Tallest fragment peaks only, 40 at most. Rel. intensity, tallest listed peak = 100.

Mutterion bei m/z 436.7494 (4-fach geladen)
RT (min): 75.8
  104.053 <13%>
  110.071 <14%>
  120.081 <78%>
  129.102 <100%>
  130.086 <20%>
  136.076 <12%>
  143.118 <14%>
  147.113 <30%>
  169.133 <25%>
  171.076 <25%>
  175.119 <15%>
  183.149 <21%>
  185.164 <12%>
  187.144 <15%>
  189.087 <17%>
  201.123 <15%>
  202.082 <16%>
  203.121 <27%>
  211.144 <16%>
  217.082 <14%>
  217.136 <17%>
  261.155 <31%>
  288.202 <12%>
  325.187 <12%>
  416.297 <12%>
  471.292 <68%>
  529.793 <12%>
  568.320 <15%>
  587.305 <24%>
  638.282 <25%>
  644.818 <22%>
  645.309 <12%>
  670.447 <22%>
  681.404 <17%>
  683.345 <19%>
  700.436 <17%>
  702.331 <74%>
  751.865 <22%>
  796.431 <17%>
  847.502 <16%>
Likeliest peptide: TDNSRPLLFTKPINK
ID confidence: 0.90
Mass error: +0.3 ppm; Share of listed intensity explained: 42%; Bond coverage: 6 of 14
Labelled peaks:
147.113  y1
261.155  y2
471.292  y4
700.436  y6
847.502  y7
217.082  b2
129.102  y1-H2O
130.086  y1-NH3
189.087  a2
325.187  int. PIN
120.081  imm. F

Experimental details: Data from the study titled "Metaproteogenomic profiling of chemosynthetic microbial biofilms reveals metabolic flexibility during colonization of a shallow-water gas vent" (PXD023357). The protein sample was treated with trypsin for digestion.